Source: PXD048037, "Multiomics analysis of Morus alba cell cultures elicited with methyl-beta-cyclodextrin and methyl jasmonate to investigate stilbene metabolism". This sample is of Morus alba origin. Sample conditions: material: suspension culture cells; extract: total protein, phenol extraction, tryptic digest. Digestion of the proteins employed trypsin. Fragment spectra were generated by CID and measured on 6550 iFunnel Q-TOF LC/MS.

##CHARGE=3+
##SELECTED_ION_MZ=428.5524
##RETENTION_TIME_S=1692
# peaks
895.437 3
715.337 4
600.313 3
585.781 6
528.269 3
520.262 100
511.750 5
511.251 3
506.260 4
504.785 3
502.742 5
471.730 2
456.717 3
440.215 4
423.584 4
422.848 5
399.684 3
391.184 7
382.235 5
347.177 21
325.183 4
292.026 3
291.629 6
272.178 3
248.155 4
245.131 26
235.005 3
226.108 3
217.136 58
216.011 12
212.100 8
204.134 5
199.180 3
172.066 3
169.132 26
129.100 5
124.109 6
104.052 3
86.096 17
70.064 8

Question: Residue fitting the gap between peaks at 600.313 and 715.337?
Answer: The difference is 115.024, which corresponds to aspartate (D), residue mass 115.027.

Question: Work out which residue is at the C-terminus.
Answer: It is lysine (K).

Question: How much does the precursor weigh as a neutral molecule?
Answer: Taking the proton mass 1.00728 off the m/z and then multiplying by 3 gives 1282.635 Da.

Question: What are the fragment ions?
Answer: 520.262 is y9^2, 217.136 is a2, 245.131 is b2, 347.177 is y9^3, 86.096 is imm L/I, 70.064 is imm P, 585.781 is y10^2, 511.750 is y9-17^2, 440.215 is internal PNLD, 715.337 is y6, 511.251 is y9-18^2, 600.313 is y5, 104.052 is imm M, 471.730 is y8^2

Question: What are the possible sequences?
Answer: LMPNLDQHSTK (0.99)